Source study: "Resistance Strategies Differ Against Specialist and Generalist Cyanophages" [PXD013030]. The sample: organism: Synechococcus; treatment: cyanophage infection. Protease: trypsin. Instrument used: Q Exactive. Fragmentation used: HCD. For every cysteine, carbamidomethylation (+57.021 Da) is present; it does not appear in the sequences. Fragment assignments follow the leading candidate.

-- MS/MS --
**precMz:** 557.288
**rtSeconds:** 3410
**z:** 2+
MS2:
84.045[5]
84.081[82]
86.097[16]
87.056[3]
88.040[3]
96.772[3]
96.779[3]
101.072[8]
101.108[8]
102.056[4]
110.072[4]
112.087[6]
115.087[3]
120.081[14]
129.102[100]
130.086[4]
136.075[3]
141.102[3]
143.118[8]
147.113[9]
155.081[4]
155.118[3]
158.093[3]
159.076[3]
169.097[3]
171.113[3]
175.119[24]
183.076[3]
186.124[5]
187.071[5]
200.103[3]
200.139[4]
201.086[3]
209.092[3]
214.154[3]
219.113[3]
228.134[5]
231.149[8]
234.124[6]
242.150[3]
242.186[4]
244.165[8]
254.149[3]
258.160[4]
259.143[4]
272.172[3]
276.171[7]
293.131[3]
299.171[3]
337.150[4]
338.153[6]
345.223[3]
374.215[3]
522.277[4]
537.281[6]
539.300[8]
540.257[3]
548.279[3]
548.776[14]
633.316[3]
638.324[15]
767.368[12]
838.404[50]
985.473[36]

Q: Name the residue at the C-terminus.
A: R, that is, arginine.

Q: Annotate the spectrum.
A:
175.119  y(1)+ +R
374.215  y(3)+ +AQ
537.281  y(4)+ +Y
638.324  y(5)+ +T
767.368  y(6)+ +E
838.404  y(7)+ +A
985.473  y(8)+ +F
276.171  b(2)+ +KF
158.093  y(1)-NH3+
258.160  b(2)-H2O+
259.143  b(2)-NH3+
101.108  a(1)+
548.279  prec-H2O++
548.776  prec-NH3++
84.045  Imm-E-H2O
84.081  Imm-K-NH3
101.072  Imm-Q
102.056  Imm-E
112.087  Imm-R-NH3
120.081  Imm-F
136.075  Imm-Y

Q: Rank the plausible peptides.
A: KFAETYAQR [confident]

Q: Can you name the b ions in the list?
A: b2.

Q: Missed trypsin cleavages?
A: Missed cleavage count: 1; located after K1.

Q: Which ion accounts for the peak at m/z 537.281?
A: m/z 537.281 represents y(4)+, namely the last 4 residues (YAQR), charge 1+.